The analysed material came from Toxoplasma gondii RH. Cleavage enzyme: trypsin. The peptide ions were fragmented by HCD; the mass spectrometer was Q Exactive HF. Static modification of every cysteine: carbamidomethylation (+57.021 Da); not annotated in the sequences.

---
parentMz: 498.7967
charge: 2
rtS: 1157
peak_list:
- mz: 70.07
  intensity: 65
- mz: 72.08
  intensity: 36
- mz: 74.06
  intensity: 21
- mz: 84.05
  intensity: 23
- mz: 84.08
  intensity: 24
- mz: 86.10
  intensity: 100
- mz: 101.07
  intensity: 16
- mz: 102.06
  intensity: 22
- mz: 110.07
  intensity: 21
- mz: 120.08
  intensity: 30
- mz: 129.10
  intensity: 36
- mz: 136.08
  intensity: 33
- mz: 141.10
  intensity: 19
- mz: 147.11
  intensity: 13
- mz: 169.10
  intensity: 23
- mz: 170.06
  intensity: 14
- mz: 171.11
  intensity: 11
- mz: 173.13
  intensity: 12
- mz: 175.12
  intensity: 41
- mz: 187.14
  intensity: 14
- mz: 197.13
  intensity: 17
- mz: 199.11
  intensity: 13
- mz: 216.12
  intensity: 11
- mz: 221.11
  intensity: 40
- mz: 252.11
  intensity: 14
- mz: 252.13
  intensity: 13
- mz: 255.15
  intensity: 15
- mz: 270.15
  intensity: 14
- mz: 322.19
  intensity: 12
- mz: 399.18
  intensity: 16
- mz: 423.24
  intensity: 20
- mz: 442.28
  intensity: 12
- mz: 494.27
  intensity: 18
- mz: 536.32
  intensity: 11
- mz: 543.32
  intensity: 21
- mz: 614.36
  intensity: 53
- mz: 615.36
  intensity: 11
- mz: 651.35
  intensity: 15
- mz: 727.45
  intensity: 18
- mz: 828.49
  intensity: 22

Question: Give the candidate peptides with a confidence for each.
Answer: APTIATGIPR, probability 99%

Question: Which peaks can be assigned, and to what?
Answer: y1 = 175.12, y4 = 442.28, y5 = 543.32, y6 = 614.36, y7 = 727.45, y8 = 828.49, b2 = 169.10, b3 = 270.15, y2-NH3 = 255.15, b3-H2O = 252.13, a2 = 141.10, GI internal = 171.11, PT internal = 199.11, Imm-P = 70.07, Imm-T = 74.06, Imm-L/I = 86.10

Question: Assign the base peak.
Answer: mz=86.10; ion=Imm-L/I; description=the immonium ion of leucine or isoleucine

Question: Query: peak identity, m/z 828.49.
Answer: Assignment for m/z 828.49: y8, i.e. the last 8 residues (TIATGIPR), charge 1+.